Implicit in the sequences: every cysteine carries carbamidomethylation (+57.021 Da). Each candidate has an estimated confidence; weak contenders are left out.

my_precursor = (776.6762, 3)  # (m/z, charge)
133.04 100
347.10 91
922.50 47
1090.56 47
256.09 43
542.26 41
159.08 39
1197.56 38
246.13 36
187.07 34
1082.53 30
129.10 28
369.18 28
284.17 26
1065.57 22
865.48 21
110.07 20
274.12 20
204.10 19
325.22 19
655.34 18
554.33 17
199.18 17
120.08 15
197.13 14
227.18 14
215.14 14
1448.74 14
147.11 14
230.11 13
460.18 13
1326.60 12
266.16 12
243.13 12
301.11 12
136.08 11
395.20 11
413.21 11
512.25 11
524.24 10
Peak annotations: imm. H at 110.07; y1-H2O+ at 129.10; imm. C(cam) at 133.04; y1+ at 147.11; a2+ at 159.08; b2+ at 187.07; internal-II-CO at 199.18; internal-IE-CO at 215.14; internal-II at 227.18; internal-IE at 243.13; internal-CI-CO at 246.13; y2-H2O+ at 266.16; internal-CI at 274.12; y2+ at 284.17; internal-ENG at 301.11; b3+ at 347.10; y3-H2O+ at 395.20; y3+ at 413.21; b4+ at 460.18; y4-H2O+ at 524.24; y4+ at 542.26; y5+ at 655.34; y7+ at 865.48; y8+ at 922.50; y9+ at 1082.53; y10+ at 1197.56; y11+ at 1326.60
Suggested sequence: DACIIENGEEN(+0.98)CGPLIEEHK [fairly high, 95%]
PTMs: deamidation on N11
Elemental formula: C95H150N26O38S2
Calculated mass: 2327.0046 Da
Mass error: +0.9 ppm
Share of listed intensity explained: 73%
Bond coverage: 13 of 19
Protein match: Cytochrome c oxidase copper chaperone (SFRICE_022605, A0A2H1WXW4)
Species: Spodoptera frugiperda
Neutral mass: 2327.007 Da
Residues whose order the peaks leave open: D1-A2, I5-E9, P14-L15

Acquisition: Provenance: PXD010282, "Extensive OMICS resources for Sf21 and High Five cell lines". Organisms in this study: Spodoptera frugiperda and Trichoplusia ni. Sample conditions: strain: Sf21; material: cells; extract: tryptic peptides, high pH reversed-phase prefractionated; method: MaxQuant Andromeda peak list, HCD FTMS. The proteins had been digested by trypsin. The peak lists were processed by MaxQuant, which moves fragments of known charge to their 1+ m/z.